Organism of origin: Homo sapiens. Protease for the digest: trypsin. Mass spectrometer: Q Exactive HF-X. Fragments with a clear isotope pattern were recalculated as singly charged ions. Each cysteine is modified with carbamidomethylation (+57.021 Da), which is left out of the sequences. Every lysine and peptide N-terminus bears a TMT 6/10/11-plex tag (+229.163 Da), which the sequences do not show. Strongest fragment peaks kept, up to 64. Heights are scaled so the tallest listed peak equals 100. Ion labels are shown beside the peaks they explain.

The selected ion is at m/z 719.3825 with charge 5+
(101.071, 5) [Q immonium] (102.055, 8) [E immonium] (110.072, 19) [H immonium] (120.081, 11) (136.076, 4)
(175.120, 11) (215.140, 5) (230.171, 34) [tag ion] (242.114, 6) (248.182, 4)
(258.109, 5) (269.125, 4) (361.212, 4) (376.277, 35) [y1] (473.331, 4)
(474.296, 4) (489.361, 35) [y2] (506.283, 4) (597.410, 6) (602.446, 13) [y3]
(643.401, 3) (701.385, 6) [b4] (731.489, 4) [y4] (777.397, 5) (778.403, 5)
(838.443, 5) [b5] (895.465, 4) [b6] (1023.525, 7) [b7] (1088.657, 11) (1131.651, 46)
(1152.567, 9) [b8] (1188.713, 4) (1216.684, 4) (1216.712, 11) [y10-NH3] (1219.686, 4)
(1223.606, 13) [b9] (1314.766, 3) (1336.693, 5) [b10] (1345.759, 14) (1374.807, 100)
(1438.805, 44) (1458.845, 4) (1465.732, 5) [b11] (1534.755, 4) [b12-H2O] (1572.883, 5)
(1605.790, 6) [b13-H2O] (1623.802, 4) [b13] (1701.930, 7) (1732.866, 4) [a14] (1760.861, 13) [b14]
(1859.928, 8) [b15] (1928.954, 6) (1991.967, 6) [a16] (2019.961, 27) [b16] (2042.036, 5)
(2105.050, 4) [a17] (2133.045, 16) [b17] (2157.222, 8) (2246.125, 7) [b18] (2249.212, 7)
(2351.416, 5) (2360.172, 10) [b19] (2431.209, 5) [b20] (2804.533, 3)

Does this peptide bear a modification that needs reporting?
None to report.

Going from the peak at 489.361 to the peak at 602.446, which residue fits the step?
The observed gap, 113.085, agrees with the residue mass of leucine or isoleucine (L/I), 113.084.

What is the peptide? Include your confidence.
LWGDHGQEALESAHVCLINATATGTEILK (almost certain)

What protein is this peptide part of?
NEDD8-activating enzyme E1 regulatory subunit (NAE1, Q13564), residues 19 to 47.

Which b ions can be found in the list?
b4, b5, b6, b7, b8, b9, b10, b11, b13, b14, b15, b16, b17, b18, b19 and b20.

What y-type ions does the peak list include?
y1, y2, y3 and y4.

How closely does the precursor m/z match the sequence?
With a calculated m/z of 719.3825, the error comes to 0.0 ppm.